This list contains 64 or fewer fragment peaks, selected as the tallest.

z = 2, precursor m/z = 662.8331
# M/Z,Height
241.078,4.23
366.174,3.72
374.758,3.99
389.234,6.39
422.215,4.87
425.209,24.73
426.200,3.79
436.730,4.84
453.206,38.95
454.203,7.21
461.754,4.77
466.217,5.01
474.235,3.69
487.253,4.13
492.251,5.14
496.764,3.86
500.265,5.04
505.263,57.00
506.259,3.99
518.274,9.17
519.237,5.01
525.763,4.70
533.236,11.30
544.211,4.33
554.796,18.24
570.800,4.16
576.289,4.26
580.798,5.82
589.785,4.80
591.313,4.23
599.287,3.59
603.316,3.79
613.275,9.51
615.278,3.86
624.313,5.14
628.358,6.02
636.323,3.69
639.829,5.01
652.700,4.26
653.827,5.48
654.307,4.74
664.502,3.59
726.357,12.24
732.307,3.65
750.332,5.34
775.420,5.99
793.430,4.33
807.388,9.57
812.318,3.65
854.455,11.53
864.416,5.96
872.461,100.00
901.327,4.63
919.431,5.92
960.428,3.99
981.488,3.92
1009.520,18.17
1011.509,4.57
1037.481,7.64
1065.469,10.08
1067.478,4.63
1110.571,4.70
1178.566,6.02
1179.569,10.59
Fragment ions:
366.174: internal EVH
389.234: y3
425.209: a4
436.730: y7^2
453.206: b4
492.251: internal HPEK
500.265: y4-H2O
505.263: y8^2
518.274: y4
533.236: b9^2
554.796: y9^2
589.785: b10^2
613.275: internal PEKEE
628.358: y5-H2O
653.827: parent-H2O^2
726.357: internal PEKEEL
775.420: y6
807.388: b7
854.455: y7-H2O
872.461: y7
1009.520: y8
1037.481: a9
1065.469: b9
1178.566: b10
Top hit: SEVHPEKEELK - 0.99
PTMs: none
Formula: C57H93N15O21
Measured neutral mass: 1323.652 Da
Termini: one end was not made by the enzyme
Stretches of unproven order: S1-E2, E6-K7

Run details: Conditions of this sample: organism: Macaca fascicularis; material: sperm. Proteins were digested with trypsin. Data acquired on timsTOF Pro.